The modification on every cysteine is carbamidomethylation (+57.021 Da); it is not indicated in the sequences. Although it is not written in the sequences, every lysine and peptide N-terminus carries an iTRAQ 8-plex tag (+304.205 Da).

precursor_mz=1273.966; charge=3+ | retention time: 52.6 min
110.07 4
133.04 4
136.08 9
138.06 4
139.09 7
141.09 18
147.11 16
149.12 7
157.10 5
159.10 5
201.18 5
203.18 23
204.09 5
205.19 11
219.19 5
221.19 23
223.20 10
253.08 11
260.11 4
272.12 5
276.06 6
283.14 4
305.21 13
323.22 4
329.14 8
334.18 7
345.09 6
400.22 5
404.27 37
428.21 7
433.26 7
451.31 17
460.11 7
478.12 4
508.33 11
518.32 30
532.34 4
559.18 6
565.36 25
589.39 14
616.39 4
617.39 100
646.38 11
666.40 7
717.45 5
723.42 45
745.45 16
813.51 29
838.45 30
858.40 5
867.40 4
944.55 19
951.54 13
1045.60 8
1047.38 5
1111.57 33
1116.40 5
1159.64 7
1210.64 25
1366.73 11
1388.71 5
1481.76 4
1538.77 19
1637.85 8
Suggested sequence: VNVPVMTNNDCDSVYGIVGDGVVCIDGTGGK
Estimated probability: 99%
Runners-up: none
Elemental formula: C147[13C]14H263N43[15N]2O55S3 | Monoisotopic mass: 3818.8739 Da | Matched intensity: 67% | Bond coverage: 21 of 30 | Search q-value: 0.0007 | Organism: Penaeus vannamei | Measured neutral mass: 3818.876 Da | Residues the ladder does not order: P4-V5, N9-D10, C11-I17, G21-V22
Fragment annotation:
* 133.04 = immonium C(cam)
* 136.08 = immonium Y
* 157.10 = int. VG
* 260.11 = int. VC
* 272.12 = int. VGD
* 276.06 = int. DC
* 329.14 = int. VGDG
* 334.18 = int. YGI
* 404.27 = b1
* 451.31 = y1
* 478.12 = int. DCDS
* 508.33 = y2
* 518.32 = b2
* 565.36 = y3
* 589.39 = a3
* 617.39 = b3
* 666.40 = y4
* 723.42 = y5
* 813.51 = b5
* 838.45 = y6
* 944.55 = b6
* 951.54 = y7
* 1045.60 = b7
* 1111.57 = y8
* 1159.64 = b8
* 1210.64 = y9
* 1366.73 = y11
* 1388.71 = b10
* 1481.76 = y12
* 1538.77 = y13
* 1637.85 = y14

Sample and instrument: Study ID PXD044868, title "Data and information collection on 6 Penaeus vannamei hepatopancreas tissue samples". The sample was prepared from Penaeus vannamei. The sample: material: hepatopancreas; treatment: white spot syndrome virus infection; time: 12 h post infection. Cleavage enzyme: trypsin. Instrument: Q Exactive HF.